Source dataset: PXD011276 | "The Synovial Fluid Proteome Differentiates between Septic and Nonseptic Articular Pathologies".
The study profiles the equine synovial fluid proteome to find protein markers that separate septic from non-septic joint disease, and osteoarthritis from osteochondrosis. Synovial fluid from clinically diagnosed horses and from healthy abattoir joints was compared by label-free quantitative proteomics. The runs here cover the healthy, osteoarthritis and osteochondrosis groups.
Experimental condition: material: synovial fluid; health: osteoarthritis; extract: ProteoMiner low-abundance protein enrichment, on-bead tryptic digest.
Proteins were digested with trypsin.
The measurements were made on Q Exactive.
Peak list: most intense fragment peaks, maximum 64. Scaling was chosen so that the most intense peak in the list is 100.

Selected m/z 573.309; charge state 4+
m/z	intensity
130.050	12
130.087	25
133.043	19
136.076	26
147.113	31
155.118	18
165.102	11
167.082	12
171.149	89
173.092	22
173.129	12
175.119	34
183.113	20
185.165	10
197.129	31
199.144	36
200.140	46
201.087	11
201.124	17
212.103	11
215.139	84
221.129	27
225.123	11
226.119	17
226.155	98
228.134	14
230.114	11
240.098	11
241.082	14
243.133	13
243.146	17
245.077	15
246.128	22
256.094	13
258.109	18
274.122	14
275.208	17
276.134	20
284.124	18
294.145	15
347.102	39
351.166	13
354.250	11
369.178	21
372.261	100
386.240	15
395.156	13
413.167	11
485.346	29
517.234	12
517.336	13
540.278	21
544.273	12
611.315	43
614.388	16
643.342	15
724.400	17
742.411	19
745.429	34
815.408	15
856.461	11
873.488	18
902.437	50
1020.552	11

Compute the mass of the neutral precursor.
2289.207 Da, where the mass equals 4 times (m/z − 1.00728).

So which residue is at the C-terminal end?
K, lysine.

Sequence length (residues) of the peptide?
It contains 20 residues.

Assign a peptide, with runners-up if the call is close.
1. VVNKAETVQEATFQMELPKK	secure, 99%

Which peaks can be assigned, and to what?
130.09 y_1-NH3, 147.11 y_1, 171.15 a_2, 199.14 b_2, 275.21 y_2, 354.25 y_3-H2O, 372.26 y_3, 485.35 y_4, 614.39 y_5, 724.40 b_7-H2O, 742.41 b_7, 745.43 y_6, 856.46 y_7-NH3, 873.49 y_7, 1020.55 y_8

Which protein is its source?
Inter-alpha-trypsin inhibitor heavy chain 4 (ITIH4, A0A3Q2H3F6), residues 133 to 152.

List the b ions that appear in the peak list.
b2 and b7.

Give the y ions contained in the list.
y1, y2, y3, y4, y5, y6, y7 and y8.